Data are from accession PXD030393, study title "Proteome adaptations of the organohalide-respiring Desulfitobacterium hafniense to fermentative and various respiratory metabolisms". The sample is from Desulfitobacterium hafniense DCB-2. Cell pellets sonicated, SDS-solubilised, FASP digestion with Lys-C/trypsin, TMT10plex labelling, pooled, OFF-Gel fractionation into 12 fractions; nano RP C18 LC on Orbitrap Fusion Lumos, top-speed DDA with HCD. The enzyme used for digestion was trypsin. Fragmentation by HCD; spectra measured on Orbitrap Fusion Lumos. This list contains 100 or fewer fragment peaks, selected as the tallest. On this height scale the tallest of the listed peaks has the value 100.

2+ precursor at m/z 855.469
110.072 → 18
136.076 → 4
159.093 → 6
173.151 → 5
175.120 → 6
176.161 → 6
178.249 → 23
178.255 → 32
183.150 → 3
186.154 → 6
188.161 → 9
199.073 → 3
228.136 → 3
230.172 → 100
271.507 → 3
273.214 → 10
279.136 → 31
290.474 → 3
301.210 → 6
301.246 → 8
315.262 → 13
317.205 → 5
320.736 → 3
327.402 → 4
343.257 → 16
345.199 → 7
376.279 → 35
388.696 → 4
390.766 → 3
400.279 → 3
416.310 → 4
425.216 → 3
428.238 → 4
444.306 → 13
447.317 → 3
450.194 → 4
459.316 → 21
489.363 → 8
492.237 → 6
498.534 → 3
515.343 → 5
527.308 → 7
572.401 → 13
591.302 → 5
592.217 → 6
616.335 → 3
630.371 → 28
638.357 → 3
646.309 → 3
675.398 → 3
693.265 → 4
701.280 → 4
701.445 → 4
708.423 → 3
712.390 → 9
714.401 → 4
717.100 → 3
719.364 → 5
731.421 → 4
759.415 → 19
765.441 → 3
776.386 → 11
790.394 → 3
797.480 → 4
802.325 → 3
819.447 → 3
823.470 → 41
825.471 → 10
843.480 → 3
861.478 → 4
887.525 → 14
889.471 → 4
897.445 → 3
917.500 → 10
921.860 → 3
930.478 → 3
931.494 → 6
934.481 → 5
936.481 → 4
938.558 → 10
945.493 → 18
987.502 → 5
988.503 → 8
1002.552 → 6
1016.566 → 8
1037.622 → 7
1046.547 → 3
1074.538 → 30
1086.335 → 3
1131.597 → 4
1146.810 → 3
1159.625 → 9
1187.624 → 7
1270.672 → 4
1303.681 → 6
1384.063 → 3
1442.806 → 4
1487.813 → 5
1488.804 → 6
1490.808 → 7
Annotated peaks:
cleaved tag: 230.172
p-CH4SO++: 823.470
y1: 376.279
b7: 1074.538
b4: 630.371
y2-CH4SO: 459.316
b5: 759.415
b6: 945.493
b1: 343.257
y5-CH4SO: 887.525
a1: 315.262
y3-CH4SO: 572.401
b2: 444.306
a6: 917.500
a8: 1159.625
y6-CH4SO: 1016.566
b8: 1187.624
y9-CH4SO: 1303.681
Imm-W: 159.093
b3: 515.343
a2: 416.310
y4-CH4SO: 701.445
y7-CH4SO: 1131.597
a5: 731.421
a7: 1046.547
y4: 765.441
Matches:
- [TMT6plex]-LTADEWEIM[Oxidation]K[TMT6plex] (very strong, 99%)
Modifications: a TMT 6/10/11-plex tag on the N-terminus, oxidation on M9 and a TMT 6/10/11-plex tag on K10 | Calculated mass: 1708.9112 Da | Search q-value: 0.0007 | From protein: Diguanylate cyclase and metal dependent phosphohydrolase (Dhaf_4565, B8FWR8) | Protein positions: 725-734 | Measured neutral mass: 1708.923 Da